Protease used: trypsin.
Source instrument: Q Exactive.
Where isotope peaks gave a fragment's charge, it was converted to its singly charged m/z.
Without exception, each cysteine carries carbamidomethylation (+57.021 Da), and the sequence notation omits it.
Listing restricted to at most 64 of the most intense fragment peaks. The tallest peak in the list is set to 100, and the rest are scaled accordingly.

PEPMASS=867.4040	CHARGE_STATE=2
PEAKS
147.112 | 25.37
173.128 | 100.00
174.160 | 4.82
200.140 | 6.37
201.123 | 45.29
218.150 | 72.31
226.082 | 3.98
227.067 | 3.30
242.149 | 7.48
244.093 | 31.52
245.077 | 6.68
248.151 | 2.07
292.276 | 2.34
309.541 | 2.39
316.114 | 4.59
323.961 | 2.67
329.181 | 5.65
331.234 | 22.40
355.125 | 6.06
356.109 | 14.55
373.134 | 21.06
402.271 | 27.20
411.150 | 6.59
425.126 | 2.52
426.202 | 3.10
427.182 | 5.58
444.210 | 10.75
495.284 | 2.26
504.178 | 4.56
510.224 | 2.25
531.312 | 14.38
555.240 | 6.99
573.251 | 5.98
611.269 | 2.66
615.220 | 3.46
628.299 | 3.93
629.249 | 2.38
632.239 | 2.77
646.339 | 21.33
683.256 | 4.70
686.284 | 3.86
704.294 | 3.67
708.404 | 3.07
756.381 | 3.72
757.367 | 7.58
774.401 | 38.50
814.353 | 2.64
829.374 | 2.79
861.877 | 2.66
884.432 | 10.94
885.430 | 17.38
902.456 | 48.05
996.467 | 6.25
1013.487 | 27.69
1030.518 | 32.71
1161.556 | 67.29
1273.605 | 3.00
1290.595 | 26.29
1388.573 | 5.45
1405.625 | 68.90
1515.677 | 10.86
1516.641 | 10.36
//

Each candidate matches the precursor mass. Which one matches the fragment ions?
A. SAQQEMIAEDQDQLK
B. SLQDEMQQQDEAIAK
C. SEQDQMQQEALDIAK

Answer: B

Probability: 99%
Marked peaks:
ion	m/z
y1	147.11
a2	173.13
y2-H2O	200.14
b2	201.12
y2	218.15
DE-H2O internal	227.07
LQ internal	242.15
QD internal	244.09
DE internal	245.08
DEA internal	316.11
b3	329.18
y3	331.23
QDE-H2O internal	355.13
QDE internal	373.13
y4	402.27
b4-H2O	426.20
b4-NH3	427.18
b4	444.21
QDEM internal	504.18
y5	531.31
b5-H2O	555.24
b5	573.25
y6	646.34
b6-H2O	686.28
b6	704.29
y7-H2O	756.38
y7-NH3	757.37
y7	774.40
y8-NH3	885.43
y8	902.46
y9-NH3	1013.49
y9	1030.52
y10	1161.56
y11	1290.60
y12	1405.63
y13-H2O	1515.68
b13	1516.64